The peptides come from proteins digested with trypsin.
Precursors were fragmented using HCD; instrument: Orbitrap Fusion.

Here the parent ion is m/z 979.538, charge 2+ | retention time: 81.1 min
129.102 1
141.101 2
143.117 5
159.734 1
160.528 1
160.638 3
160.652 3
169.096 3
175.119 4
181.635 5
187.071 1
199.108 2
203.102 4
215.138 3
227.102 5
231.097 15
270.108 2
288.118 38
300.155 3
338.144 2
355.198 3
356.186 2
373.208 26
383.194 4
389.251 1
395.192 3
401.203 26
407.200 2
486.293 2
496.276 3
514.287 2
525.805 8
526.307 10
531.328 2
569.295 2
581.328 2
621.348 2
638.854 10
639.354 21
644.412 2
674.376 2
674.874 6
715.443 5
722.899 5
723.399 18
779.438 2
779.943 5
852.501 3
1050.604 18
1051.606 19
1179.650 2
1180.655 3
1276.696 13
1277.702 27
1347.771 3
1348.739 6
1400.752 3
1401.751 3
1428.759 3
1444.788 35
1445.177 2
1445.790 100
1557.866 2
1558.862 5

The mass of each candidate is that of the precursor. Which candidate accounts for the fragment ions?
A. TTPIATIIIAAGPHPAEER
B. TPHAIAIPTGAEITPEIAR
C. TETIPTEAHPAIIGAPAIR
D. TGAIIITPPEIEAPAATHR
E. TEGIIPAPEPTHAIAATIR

E, that is, TEGIIPAPEPTHAIAATIR. How many b and y ions match? 3 for A, 3 for B, 2 for C, 2 for D and 20 for E.

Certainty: near certain, 99%
Peaks accounted for:
* 175.119 = y1
* 389.251 = y3
* 531.328 = y5
* 644.412 = y6
* 715.443 = y7
* 852.501 = y8
* 1050.604 = y10
* 525.805 = y10²⁺
* 1179.650 = y11
* 1276.696 = y12
* 638.854 = y12²⁺
* 674.376 = y13²⁺
* 1444.788 = y14
* 722.899 = y14²⁺
* 1557.866 = y15
* 231.097 = b2
* 288.118 = b3
* 401.203 = b4
* 514.287 = b5
* 779.438 = b8
* 581.328 = y11-H2O²⁺
* 270.108 = b3-H2O
* 383.194 = b4-H2O
* 496.276 = b5-H2O
* 203.102 = a2
* 373.208 = a4
* 486.293 = a5
* 141.101 = internal PA-CO
* 169.096 = internal PA
* 187.071 = internal EG
* 199.108 = internal PT
* 215.138 = internal TI
* 227.102 = internal PE
* 300.155 = internal EGI
* 395.192 = internal PAPE
* 526.307 = y10²⁺ iso1
* 1051.606 = y10 iso1
* 1180.655 = y11 iso1